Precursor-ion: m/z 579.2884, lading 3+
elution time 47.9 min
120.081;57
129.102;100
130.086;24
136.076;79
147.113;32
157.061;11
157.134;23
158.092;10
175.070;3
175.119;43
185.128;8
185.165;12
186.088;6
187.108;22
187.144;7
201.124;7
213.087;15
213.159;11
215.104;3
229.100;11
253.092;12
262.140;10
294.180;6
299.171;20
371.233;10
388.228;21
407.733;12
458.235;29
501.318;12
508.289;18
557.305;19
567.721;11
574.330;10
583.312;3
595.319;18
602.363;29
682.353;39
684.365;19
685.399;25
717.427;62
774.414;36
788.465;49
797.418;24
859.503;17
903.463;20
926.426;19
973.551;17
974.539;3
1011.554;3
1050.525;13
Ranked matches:
1. IKEPDVQEDSSSFVR, probability 99%
PTMs: none
Calculated mass: 1734.8424 Da
Matched intensity: 20%
Backbone bonds with an ion: 7 of 14
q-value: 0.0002
Stretches of unproven order: I1-E3, P4-D5, V6-Q7, E8-D9, S12-V14
Assigned peaks: 120.081 -> immonium F, 158.092 -> y1-NH3, 175.119 -> y1, 371.233 -> b3, 508.289 -> y4, 583.312 -> b5, 595.319 -> y5, 682.353 -> y6, 926.426 -> y8
Probable second peptide in the scan: TRAEVKFEGDTLVNR [z=3] - 388.228 -> y3, 458.235 -> b4, 501.318 -> y4, 557.305 -> b5, 602.363 -> y5, 685.399 -> b6, 774.414 -> y7, 1050.525 -> y9

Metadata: This sample is of Arabidopsis thaliana origin. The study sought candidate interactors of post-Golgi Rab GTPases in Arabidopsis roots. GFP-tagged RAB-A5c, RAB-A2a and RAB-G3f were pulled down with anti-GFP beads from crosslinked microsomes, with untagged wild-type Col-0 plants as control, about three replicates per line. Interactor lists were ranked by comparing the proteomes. Recorded for this sample: strain: Col-0; material: roots; treatment: naphthyl acetic acid; dose: 5 µM; time: 3 days after treatment (17 days growth); medium: 0.3x Murashige and Skoog, 1% sucrose, liquid; extract: anti-GFP co-immunoprecipitation of crosslinked microsomes. Enzyme used for proteolysis: trypsin. MS/MS acquired on Q Exactive.